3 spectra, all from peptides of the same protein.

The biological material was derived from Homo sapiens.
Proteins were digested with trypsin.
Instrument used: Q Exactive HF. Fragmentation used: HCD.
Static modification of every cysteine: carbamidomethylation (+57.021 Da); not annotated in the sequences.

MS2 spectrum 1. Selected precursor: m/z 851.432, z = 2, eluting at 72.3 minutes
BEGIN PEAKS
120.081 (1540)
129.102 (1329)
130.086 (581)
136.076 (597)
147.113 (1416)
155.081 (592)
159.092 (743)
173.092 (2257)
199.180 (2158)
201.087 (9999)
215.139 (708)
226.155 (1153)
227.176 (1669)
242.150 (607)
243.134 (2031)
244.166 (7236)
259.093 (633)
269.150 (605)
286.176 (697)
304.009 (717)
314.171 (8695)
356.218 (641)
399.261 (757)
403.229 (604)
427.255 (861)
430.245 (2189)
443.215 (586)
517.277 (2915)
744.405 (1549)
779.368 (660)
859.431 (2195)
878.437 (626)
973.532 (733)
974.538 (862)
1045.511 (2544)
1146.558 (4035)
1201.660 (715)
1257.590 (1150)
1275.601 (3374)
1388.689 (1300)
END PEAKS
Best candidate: AELLETWDNISWPK
Est. probability: 0.99
Assigned peaks: y1-H2O (129.102), y1-NH3 (130.086), y1 (147.113), imm W (159.092), a2 (173.092), int(LL-CO) (199.180), b2 (201.087), int(EL-CO) (215.139), y2-H2O (226.155), int(LL) (227.176), int(EL) (243.134), y2 (244.166), a3 (286.176), b3 (314.171), int(ELL) (356.218), a4 (399.261), b4 (427.255), y3 (430.245), y4 (517.277), y6 (744.405), y7 (859.431), y8 (1045.511), y9 (1146.558), y10-H2O (1257.590), y10 (1275.601), y11 (1388.689)

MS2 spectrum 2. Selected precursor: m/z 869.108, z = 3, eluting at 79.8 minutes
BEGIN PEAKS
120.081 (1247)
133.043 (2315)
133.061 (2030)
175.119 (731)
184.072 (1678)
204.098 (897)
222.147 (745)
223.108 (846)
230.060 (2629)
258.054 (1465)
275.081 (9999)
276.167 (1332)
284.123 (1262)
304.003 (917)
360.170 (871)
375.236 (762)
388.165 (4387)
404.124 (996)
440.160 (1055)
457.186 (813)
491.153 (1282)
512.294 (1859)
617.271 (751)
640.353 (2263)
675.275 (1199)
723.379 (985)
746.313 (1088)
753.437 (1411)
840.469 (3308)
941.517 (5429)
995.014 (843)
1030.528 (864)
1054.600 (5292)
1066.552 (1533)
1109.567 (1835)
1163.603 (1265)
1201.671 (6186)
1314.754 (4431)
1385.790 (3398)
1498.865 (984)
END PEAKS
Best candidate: CNLSAASCQDLALFLTSIQHVTR
Est. probability: 0.90
Assigned peaks: imm F (120.081), a1 (133.043), y1 (175.119), b2-NH3 (258.054), b2 (275.081), y2 (276.167), a3 (360.170), y3 (375.236), b3 (388.165), int(CQD) (404.124), b4-H2O (457.186), int(SCQD) (491.153), y4 (512.294), b6 (617.271), y5 (640.353), y6 (753.437), y7 (840.469), y8 (941.517), y17++ (995.014), y18++ (1030.528), y9 (1054.600), y20++ (1109.567), y10 (1201.671), y11 (1314.754), y12 (1385.790), y13 (1498.865)

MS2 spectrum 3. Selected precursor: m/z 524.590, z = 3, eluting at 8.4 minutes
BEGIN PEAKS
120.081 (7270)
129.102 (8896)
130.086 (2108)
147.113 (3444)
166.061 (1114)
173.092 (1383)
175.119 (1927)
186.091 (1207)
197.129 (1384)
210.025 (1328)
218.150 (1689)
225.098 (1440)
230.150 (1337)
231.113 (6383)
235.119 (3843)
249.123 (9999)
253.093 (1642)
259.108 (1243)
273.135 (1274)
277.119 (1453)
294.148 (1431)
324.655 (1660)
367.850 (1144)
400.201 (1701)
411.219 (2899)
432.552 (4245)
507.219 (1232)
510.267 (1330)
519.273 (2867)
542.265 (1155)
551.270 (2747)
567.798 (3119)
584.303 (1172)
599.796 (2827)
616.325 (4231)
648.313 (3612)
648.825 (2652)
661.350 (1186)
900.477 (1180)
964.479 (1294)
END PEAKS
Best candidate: EFPPHSTKPQEM(+15.99)K
Est. probability: 0.99
Assigned peaks: imm F (120.081), y1-H2O (129.102), y1-NH3 (130.086), y1 (147.113), y2-CH4SO (230.150), a2 (249.123), b2-H2O (259.108), b2 (277.119), y2 (294.148), y5++ (324.655), y10+++ (400.201), y11+++ (432.552), y9-CH4SO++ (519.273), y9-H2O++ (542.265), y9++ (551.270), y10-CH4SO++ (567.798), y5-CH4SO (584.303), y10++ (599.796), y8-CH4SO (900.477), y8 (964.479)

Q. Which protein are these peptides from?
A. NACHT, LRR and PYD domains-containing protein 13 (NLRP13, Q86W25).

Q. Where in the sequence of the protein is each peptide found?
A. AELLETWDNISWPK (186-199), EFPPHSTKPQEMK (555-567), CNLSAASCQDLALFLTSIQHVTR (820-842).

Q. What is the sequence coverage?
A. 50 of 1043 residues (5%).